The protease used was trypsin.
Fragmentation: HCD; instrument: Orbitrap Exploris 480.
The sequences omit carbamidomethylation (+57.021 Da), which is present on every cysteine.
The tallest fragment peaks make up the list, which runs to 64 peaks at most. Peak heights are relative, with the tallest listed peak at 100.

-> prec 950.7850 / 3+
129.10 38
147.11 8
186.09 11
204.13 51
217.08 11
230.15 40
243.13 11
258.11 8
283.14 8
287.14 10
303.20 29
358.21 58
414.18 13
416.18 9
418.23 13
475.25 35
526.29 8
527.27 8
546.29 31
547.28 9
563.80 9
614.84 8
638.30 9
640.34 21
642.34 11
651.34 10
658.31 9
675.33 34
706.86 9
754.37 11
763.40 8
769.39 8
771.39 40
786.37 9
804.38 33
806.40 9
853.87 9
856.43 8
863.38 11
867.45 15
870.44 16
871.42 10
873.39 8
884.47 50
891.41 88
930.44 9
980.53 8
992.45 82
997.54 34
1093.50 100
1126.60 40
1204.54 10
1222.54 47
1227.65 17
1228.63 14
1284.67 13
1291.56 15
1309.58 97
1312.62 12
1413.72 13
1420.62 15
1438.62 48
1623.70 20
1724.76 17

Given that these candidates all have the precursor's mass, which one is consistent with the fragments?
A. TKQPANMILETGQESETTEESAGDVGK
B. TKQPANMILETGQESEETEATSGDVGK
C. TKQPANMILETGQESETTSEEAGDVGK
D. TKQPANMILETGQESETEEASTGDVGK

C = TKQPANMILETGQESETTSEEAGDVGK. Ion types: b and y; matched: 26 for A, 23 for B, 28 for C and 24 for D.

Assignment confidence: almost certain
Peak identities: 129.10 (y1-H2O); 147.11 (y1); 186.09 (int AN); 204.13 (y2); 217.08 (int ES); 230.15 (b2); 243.13 (int LE); 258.11 (int QE); 283.14 (int PAN); 287.14 (int TGQ); 303.20 (y3); 358.21 (b3); 414.18 (int PANM); 416.18 (int ETGQ); 418.23 (y4); 475.25 (y5); 526.29 (b5); 527.27 (int PANMI); 546.29 (y6); 563.80 (b10^2); 640.34 (b6); 658.31 (y7-NH3); 675.33 (y7); 706.86 (b13^2); 754.37 (b7-NH3); 771.39 (b7); 786.37 (y8-H2O); 804.38 (y8); 806.40 (b15-NH3^2); 853.87 (y17-H2O^2); 867.45 (b8-NH3); 873.39 (y9-H2O); 884.47 (b8); 891.41 (y9); 980.53 (b9-NH3); 992.45 (y10); 997.54 (b9); 1093.50 (y11); 1126.60 (b10); 1204.54 (y12-H2O); 1222.54 (y12); 1227.65 (b11); 1284.67 (b12); 1291.56 (y13-H2O); 1309.58 (y13); 1420.62 (y14-H2O); 1438.62 (y14); 1623.70 (y16); 1724.76 (y17)